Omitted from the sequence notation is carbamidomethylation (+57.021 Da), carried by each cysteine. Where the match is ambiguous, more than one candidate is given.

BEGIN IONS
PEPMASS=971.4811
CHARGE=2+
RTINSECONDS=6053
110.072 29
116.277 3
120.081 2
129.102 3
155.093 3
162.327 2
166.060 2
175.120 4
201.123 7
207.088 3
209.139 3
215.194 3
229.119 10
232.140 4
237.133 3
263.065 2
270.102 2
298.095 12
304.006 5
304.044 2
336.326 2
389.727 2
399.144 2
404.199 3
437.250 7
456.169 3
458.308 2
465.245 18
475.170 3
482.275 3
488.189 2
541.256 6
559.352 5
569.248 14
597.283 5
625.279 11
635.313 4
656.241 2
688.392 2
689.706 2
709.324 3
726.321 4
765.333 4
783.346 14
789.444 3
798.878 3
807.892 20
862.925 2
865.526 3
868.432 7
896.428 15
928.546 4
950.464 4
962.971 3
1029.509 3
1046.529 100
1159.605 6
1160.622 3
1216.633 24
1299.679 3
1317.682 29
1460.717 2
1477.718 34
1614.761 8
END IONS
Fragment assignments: 110.072 H immonium, 175.120 y1, 201.123 a2, 209.139 internal VH-CO, 229.119 b2, 232.140 y2, 237.133 internal VH, 270.102 internal HC-CO, 298.095 internal HC, 399.144 internal HCT, 437.250 a4, 456.169 internal HCTG, 458.308 y4, 465.245 b4, 559.352 y5, 597.283 a5, 625.279 b5, 688.392 y6, 726.321 b6, 765.333 b7-H2O, 783.346 b7, 789.444 y7, 798.878 y14-H2O++, 807.892 y14++, 868.432 a8, 896.428 b8, 962.971 precursor-NH3++, 1029.509 y9-NH3, 1046.529 y9, 1159.605 y10, 1216.633 y11, 1299.679 y12-H2O, 1317.682 y12, 1477.718 y13, 1614.761 y14
Top hit: DLVHCTGIPCTETLLGR
Certainty: 0.99
Not ruled out: none in contention
Chemical formula: C81H136N24O27S2; Monoisotopic mass: 1940.9448 Da; Error: +1.5 ppm; Explained intensity: 81%; Backbone bonds with an ion: 13 of 16; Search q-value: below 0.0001; Observed mass: 1940.948 Da; Residues whose order the peaks leave open: D1-L2, P9-C10

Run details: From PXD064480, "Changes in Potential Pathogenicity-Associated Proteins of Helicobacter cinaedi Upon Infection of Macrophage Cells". Biological source: Helicobacter cinaedi CCUG 18818 = ATCC BAA-847. Experimental condition: strain: ATCC BAA-847. Proteins were subjected to digestion with trypsin. Acquisition was done on Q Exactive HF.